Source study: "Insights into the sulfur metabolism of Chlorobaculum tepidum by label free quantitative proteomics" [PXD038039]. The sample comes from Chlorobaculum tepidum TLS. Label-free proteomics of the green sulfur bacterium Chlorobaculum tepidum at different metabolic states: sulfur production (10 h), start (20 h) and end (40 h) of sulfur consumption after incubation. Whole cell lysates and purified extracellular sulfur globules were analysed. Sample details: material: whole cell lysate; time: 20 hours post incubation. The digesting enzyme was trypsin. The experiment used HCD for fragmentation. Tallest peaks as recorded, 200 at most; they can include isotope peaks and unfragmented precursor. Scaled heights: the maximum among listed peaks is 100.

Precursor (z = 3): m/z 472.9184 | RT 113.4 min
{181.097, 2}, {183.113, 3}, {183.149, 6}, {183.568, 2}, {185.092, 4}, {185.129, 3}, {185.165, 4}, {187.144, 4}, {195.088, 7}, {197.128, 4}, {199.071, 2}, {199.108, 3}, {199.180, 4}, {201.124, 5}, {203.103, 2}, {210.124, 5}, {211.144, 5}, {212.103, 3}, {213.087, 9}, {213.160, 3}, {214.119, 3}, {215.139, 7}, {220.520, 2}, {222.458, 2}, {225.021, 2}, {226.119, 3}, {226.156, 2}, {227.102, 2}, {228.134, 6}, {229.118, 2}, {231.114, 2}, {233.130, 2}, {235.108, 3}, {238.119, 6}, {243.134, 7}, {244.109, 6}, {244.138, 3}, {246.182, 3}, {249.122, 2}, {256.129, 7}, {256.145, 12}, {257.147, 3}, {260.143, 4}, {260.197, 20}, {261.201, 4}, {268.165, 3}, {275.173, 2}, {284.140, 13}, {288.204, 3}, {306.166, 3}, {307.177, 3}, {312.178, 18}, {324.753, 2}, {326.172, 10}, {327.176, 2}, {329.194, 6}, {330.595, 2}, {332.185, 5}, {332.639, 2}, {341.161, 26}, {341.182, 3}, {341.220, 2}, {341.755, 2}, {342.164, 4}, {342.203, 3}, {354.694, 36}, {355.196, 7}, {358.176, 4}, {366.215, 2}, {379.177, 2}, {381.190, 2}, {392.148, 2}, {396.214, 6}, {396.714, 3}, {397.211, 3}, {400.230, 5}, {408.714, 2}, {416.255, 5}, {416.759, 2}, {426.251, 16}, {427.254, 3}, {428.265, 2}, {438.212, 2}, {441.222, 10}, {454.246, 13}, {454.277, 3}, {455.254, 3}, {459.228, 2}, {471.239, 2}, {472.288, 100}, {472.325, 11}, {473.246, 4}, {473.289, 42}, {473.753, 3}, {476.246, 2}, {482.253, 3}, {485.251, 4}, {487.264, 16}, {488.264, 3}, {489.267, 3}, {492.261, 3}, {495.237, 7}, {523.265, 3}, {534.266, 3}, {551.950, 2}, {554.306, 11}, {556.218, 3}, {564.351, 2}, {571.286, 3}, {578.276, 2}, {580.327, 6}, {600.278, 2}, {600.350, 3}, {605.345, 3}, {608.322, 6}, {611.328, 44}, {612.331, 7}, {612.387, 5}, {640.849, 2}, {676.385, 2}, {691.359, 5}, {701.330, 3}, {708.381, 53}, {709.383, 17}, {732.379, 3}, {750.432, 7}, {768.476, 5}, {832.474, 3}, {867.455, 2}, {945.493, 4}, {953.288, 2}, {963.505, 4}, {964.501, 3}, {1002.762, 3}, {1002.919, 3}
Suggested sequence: PWGIPGTPGLEHR, probability 99%
Mods: none; Molecular formula: C65H97N19O17; Calculated mass: 1415.7310 Da; Mass error: +1.7 ppm; Intensity explained: 44%; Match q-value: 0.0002; From protein: Alpha oxoglutarate ferredoxin oxidoreductase, alpha subunit (CT0163, Q8KG07); Residues: 463-475; Measured neutral mass: 1415.733 Da
Peak identities:
312.178 → y2
441.222 → y3
554.306 → y4
611.328 → y5
306.166 → y5^2
708.381 → y6
354.694 → y6^2
963.505 → y9
482.253 → y9^2
284.140 → b2
341.161 → b3
454.246 → b4
608.322 → b6
396.214 → y7-H2O^2
945.493 → y9-H2O
691.359 → b7-H2O
256.145 → a2
426.251 → a4
580.327 → a6
181.097 → internal-TP-H2O
183.149 → internal-IP-CO
199.108 → internal-TP
211.144 → internal-IP
215.139 → internal-LE-CO
238.119 → internal-PGT-H2O
243.134 → internal-LE
244.109 → internal-WG
256.129 → internal-PGT
268.165 → internal-GIP
397.211 → internal-PGLE
534.266 → internal-PGLEH
257.147 → a2 M+1
355.196 → y6^2 M+1
396.714 → y7-H2O^2 M+1
427.254 → a4 M+1
612.331 → y5 M+1
709.383 → y6 M+1
964.501 → y9 M+1